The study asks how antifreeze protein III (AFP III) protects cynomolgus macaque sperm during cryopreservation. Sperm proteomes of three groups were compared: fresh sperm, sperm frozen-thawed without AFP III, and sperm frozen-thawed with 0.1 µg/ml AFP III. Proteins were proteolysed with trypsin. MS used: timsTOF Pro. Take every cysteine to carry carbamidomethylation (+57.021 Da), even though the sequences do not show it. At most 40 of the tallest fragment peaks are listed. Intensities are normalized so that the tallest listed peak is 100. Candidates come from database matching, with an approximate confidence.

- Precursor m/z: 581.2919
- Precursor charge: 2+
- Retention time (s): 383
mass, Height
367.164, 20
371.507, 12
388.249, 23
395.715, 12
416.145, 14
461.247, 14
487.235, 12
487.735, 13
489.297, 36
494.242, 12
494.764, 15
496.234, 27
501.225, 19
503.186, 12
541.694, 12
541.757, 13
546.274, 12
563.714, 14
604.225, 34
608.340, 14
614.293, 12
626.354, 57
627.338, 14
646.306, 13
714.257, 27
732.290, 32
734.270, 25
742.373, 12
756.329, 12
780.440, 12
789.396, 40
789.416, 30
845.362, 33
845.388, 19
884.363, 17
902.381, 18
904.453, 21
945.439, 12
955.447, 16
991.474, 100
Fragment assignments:
388.249 y3 +QIK
489.297 y4 +T
626.354 y5 +H
789.416 y6 +Y
991.474 y8 +SD
902.381 b8
608.340 y5-H2O
487.235 y8-H2O(2+)
756.329 b7-H2O
503.186 internal SDYH
487.735 y8-H2O(2+) isotope
Plausible peptides:
1) AVSDYHTQIK (confidence 99%)
PTMs: none
Chemical formula: C51H80N14O17
Share of listed intensity explained: 38%
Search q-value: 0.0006
Neutral mass: 1160.569 Da
Order taken from the database: A1-V2, S3-D4, I9-K10